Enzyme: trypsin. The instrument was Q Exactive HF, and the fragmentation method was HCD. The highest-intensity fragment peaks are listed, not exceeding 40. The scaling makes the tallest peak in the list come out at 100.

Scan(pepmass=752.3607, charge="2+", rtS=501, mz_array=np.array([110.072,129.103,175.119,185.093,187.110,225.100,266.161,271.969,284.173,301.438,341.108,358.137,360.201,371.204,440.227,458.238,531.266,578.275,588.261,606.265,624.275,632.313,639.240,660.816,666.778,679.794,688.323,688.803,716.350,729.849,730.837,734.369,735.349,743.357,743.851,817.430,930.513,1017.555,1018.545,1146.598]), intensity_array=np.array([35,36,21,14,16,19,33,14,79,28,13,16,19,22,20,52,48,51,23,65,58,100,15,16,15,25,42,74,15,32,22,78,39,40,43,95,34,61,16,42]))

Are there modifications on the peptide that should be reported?
Yes, report carbamidomethylation on K8.

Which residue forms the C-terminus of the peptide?
Arginine, i.e. R.

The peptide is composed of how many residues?
The peptide is 15 residues long.

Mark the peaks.
y1 175.12
y4 360.20
y6 531.27
y7 632.31
y8 817.43
y9 930.51
y10 1017.56
y11 1146.60
b4 358.14
b4-NH3 341.11
prec-H2O^2 743.36
prec-NH3^2 743.85
internal K[Carbamidomethyl]TGN 458.24

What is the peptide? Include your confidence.
GGNEESLK[Carbamidomethyl]TGNAGGR
Confidence in the match: 90%